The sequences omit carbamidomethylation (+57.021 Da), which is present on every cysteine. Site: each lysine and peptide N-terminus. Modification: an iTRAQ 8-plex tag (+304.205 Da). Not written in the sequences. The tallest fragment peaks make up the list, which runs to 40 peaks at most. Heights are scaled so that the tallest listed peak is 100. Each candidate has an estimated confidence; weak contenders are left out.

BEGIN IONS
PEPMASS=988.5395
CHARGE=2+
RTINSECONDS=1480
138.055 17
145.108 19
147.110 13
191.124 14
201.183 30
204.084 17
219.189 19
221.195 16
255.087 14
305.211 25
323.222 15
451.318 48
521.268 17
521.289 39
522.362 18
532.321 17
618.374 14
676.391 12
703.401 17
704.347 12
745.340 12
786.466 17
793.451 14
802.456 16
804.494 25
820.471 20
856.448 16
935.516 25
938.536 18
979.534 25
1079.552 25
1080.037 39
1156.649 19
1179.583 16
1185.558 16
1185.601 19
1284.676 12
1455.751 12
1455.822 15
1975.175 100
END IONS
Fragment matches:
y1	451.318
y2	522.362
y8	1156.649
y11	1455.822
b2	521.289
b5	820.471
b8	1185.601
b9	1284.676
b4-H2O	703.401
b5-H2O	802.456
cleaved tag	305.211
Proposed peptide: TDLSVSYDVGLAK 99%
Precursor mass error: -22.4 ppm
Explained intensity: 29%
Bond coverage: 6 of 12
Observed mass: 1975.064 Da
Order taken from the database: T1-D2, L3-V5, S6-D8, G10-L11

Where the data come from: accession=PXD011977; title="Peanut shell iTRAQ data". Organism of origin: Arachis hypogaea. Sample conditions: run type: fraction series; material: shell; extract: high-pH reversed-phase peptide fraction; itraq channels: mixed treatment conditions. Proteolysis: trypsin. MS used: TripleTOF 5600.